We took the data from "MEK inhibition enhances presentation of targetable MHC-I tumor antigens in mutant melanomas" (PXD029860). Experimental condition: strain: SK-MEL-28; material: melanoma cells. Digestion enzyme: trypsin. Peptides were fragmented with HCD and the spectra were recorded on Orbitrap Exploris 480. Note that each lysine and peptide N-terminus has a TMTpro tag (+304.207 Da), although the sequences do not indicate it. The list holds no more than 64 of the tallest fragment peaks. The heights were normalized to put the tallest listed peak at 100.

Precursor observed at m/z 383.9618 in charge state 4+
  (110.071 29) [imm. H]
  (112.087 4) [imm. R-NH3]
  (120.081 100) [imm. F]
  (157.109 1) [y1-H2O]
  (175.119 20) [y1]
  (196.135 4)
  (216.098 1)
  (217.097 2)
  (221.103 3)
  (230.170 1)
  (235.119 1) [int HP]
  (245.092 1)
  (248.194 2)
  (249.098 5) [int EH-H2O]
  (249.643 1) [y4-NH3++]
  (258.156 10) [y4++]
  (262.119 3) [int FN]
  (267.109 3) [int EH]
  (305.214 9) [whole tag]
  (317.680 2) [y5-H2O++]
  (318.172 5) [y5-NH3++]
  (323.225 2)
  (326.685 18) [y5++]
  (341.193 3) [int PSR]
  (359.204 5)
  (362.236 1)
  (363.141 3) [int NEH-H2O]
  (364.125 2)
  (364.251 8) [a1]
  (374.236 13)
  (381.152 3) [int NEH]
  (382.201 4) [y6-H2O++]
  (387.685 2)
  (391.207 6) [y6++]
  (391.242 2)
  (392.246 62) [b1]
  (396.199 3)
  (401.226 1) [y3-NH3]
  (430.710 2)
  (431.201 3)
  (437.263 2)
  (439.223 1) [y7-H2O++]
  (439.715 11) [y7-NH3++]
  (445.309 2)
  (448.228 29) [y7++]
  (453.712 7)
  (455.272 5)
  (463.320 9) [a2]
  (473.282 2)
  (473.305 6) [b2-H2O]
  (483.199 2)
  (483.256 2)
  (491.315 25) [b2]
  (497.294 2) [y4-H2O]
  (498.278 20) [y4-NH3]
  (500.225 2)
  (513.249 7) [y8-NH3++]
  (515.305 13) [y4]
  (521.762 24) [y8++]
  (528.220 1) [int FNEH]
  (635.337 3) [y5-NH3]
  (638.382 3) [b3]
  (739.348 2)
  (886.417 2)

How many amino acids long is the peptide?
Peptide length = 10 residues.

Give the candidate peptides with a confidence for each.
SVFNEHPSRR
Confidence in the match: 99%
Runners-up: none

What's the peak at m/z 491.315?
That peak, m/z 491.315, is b2: the first 2 residues (SV), charge 1+.

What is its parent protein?
LIX1-like protein (LIX1L, Q8IVB5), residues 172 to 181.

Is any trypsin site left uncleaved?
Missed after R9; count 1.

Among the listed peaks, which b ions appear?
b1, b2 and b3.